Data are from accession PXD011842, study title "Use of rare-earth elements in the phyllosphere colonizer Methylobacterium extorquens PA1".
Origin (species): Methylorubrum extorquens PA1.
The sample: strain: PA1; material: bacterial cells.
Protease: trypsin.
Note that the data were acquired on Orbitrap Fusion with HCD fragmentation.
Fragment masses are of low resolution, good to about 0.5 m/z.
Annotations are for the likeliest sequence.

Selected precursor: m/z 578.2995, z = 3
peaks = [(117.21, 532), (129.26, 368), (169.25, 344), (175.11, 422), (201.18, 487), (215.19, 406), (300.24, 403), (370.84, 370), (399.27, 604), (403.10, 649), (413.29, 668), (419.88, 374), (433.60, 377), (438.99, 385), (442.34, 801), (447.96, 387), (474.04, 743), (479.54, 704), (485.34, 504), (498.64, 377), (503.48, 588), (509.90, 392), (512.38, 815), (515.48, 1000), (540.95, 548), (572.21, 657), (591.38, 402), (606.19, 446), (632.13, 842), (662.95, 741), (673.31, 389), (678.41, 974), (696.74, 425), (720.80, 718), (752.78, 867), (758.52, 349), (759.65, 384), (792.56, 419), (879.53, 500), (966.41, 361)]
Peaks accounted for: 175.11: y1; 591.38: y5; 678.41: y6; 792.56: y7; 879.53: y8; 966.41: y9; 215.19: b2; 399.27: b4; 512.38: b5 or y10 2+
Interpretation: VDALIVVGSSNSSNSQR (99%)
Molecular formula: C70H121N23O28
Calculated monoisotopic mass: 1731.8751 Da
Matched intensity: 23%
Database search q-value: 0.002
Source protein: 4-hydroxy-3-methylbut-2-enyl diphosphate reductase (ispH, A0A1P8QTY5)
Residues the ladder does not order: V1-D2, A3-L4, I5-G8, S13-Q16